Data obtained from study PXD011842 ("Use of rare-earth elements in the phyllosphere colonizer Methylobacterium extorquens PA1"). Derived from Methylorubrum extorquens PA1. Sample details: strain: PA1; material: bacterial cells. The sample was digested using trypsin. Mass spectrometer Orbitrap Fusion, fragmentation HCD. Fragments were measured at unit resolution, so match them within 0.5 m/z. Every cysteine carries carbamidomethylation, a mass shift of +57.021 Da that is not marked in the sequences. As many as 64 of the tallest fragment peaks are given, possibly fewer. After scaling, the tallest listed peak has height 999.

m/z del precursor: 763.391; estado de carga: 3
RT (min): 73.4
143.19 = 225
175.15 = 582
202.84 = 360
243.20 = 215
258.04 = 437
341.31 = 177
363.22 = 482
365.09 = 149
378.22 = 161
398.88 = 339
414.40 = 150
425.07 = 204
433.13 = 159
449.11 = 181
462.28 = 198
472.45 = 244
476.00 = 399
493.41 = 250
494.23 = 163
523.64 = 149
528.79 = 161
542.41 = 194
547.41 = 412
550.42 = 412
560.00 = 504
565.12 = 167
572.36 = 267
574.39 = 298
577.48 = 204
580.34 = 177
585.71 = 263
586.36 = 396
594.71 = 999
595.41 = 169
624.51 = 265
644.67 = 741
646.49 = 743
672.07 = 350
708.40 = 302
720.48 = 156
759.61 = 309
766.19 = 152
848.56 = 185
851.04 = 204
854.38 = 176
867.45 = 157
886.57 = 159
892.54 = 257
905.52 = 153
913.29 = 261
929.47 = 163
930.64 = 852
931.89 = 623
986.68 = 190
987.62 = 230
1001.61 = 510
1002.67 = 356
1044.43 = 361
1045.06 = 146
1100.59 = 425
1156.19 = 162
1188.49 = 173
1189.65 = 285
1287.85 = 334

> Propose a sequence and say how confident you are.
AMDSIREQGEAVAGNIVALSEK
Certainty: very high, 99%

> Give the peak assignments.
363.22 y3, 547.41 y5, 646.49 y6, 759.61 y7, 930.64 y9, 1001.61 y10, 586.36 y12²⁺, 1188.49 b11, 594.71 b11²⁺, 1287.85 b12, 644.67 b12²⁺, 708.40 b14²⁺, 577.48 y12-H2O²⁺, 175.15 a2, 1002.67 y10+i